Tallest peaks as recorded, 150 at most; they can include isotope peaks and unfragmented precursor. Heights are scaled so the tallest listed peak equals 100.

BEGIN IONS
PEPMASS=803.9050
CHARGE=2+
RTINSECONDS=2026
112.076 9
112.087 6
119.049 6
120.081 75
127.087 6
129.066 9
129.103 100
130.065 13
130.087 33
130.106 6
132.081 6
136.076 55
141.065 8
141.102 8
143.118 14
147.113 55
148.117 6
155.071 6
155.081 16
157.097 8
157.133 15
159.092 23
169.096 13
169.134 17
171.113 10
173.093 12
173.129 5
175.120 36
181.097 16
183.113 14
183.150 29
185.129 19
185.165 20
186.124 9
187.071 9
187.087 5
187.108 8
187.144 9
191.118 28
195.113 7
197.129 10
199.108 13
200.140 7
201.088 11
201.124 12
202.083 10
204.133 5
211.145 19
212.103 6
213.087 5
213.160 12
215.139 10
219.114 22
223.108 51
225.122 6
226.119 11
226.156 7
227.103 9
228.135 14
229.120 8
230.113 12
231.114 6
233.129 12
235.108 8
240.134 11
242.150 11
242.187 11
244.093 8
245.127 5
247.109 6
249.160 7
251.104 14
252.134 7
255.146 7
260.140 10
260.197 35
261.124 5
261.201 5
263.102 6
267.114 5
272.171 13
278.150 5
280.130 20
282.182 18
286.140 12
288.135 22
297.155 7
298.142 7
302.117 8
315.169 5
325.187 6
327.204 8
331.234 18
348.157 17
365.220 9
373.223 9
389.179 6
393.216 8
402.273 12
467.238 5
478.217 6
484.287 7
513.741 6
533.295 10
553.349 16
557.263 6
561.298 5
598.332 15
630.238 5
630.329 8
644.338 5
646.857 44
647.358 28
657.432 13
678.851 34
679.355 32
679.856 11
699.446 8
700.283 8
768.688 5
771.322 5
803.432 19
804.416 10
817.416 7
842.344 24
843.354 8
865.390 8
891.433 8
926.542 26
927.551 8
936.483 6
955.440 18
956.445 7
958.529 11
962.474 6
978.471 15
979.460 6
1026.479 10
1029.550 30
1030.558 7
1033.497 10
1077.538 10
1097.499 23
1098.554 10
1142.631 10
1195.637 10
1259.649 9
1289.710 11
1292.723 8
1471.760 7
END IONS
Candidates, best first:
* SYPPGM(+15.99)WDAALAALK	99%
Modified residues: oxidation on M6
Formula: C74H111N17O21S
Explained intensity: 34%
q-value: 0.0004
From protein: Pyruvate, phosphate dikinase (ppdK, A0A0K2GF53)
Position in protein: 61-75
Peak identities: 129.103 [y(1)-H2O] | 130.087 [y(1)-NH3] | 130.106 [y(1)-H2O iso1] | 136.076 [imm Y] | 147.113 [y(1)] | 148.117 [y(1) iso1] | 159.092 [imm W] | 223.108 [a(2)] | 242.187 [y(2)-H2O] | 251.104 [b(2)] | 252.134 [int(PPG)] | 260.197 [y(2)] | 261.201 [y(2) iso1] | 302.117 [int(PGM(+15.99))] | 327.204 [int(AALA)] | 331.234 [y(3)] | 348.157 [b(3)] | 402.273 [y(4)] | 598.332 [y(12)-CH4SO 2+] | 630.329 [y(12) 2+] | 646.857 [y(13)-CH4SO 2+] | 647.358 [y(13)-CH4SO 2+ iso1] | 657.432 [y(7)] | 678.851 [y(13) 2+] | 679.355 [y(13) 2+ iso1] | 679.856 [y(13) 2+ iso2] | 700.283 [int(PPGM(+15.99)WD)] | 958.529 [y(9)] | 1259.649 [y(12)]

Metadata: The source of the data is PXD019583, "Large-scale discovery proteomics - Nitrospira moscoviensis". The sample was sourced from Nitrospira moscoviensis. Experimental condition: strain: M-1; genome: NZ_CP011801.1; material: cells; medium: NOB mineral salts medium with nitrite; setting: membrane bioreactor, steady state; extract: membrane protein fraction (DDM solubilised). Protein cleavage by trypsin. Data acquired on Q Exactive.